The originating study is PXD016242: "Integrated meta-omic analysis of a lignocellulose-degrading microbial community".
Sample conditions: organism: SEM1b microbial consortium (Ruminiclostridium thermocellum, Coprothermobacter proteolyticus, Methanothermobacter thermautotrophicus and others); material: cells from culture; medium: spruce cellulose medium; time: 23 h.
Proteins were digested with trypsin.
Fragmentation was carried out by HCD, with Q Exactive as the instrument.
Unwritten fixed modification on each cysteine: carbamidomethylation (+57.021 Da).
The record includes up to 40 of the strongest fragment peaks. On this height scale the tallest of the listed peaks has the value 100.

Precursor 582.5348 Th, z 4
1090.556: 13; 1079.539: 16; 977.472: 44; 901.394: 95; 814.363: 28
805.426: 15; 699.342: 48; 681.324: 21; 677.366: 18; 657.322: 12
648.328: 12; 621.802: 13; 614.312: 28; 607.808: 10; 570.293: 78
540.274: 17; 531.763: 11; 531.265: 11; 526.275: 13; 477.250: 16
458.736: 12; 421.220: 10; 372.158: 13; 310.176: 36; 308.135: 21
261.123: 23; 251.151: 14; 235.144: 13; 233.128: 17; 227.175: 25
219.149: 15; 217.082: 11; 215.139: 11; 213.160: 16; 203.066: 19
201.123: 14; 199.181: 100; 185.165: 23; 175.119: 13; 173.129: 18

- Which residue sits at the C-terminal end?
  Lysine (K).

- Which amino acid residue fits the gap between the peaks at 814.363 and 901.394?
  Spacing 87.031 -> serine (S), residue mass 87.032.

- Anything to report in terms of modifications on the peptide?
  No.

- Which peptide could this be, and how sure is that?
  1. KEKEYNSSIYAISDEPYYK (0.99)

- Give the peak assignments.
  - y7+, 901.394
- y4+, 570.293
- y5+, 699.342
- y2+, 310.176
- y6+, 814.363
- internal PY, 261.123
- internal SD, 203.066
- internal SI-CO, 173.129
- internal PY-CO, 233.128
- b9++, 540.274
- b9+, 1079.539
- internal SI, 201.123
- b10++, 621.802
- b11++, 657.322
- b9-NH3++, 531.763
- b9-H2O++, 531.265

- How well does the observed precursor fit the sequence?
  Theoretical m/z = 582.5324, thus error = +4.1 ppm.

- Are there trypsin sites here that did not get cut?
  Missed cleavages: 2; C-terminal to K1 and K3.

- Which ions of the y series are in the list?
  y2, y4, y5, y6 and y7.